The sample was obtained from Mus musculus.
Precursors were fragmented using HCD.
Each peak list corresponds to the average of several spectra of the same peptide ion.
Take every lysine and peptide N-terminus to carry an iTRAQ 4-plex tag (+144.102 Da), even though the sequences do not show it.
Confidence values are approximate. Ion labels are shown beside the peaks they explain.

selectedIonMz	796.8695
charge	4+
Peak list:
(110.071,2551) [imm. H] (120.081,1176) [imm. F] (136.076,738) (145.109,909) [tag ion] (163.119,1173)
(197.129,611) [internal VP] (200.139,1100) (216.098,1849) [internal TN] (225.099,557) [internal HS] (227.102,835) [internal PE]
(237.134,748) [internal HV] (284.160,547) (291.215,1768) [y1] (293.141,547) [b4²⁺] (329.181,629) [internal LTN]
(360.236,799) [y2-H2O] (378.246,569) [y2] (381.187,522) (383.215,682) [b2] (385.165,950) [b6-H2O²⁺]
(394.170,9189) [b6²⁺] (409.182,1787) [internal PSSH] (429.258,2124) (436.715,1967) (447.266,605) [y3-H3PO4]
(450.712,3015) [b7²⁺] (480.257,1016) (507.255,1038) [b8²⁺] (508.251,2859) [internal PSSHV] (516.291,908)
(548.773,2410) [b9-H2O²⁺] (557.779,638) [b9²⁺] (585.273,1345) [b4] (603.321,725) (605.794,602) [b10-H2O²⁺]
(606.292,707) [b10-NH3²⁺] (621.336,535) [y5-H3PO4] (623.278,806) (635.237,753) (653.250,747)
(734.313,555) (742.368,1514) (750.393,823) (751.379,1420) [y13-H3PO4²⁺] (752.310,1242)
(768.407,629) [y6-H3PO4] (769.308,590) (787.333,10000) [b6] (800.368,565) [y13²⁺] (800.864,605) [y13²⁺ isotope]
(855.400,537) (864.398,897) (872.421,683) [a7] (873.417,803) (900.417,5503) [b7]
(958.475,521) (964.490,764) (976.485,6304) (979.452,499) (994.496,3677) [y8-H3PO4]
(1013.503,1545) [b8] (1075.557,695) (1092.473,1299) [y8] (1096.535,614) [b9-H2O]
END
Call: THSDSDILTNIEDPSSHVPEFSSS[+79.9663]SK
Certainty: uncertain
Alternative assignments: THSDSDILTNIEDPSSHVPEFSSSS[+79.9663]K (outside chance); THSDSDILTNIEDPSSHVPEFS[+79.9663]SSSK (outside chance); THSDSDILTNIEDPSSHVPEFSS[+79.9663]SSK (outside chance)
Protein match: Fibrinogen alpha chain (Fga, E9PV24)
Protein's organism: Mus musculus